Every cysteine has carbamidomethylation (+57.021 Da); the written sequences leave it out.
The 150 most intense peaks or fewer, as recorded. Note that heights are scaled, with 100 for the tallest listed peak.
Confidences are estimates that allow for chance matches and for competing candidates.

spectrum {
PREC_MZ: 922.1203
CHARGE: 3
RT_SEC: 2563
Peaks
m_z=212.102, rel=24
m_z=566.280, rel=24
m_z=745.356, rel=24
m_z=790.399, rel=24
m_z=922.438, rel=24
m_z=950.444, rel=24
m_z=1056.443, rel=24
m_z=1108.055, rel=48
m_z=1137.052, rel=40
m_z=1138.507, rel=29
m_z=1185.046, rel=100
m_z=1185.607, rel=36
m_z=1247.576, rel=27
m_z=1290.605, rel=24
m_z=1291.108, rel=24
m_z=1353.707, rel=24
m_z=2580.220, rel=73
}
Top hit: AIPNPGPFANEREIQNVGDQAQENR (60%); alternatively something else (40%)
What each peak is:
745.356	y6
950.444	y16^2+
2580.220	y23
1290.605	y23^2+
212.102	internal PN
1291.108	y23^2+ iso1

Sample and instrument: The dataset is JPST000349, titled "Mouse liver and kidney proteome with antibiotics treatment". Source species: Mus musculus. Experimental condition: material: liver. The proteins had been digested by trypsin. Acquired on TripleTOF 5600.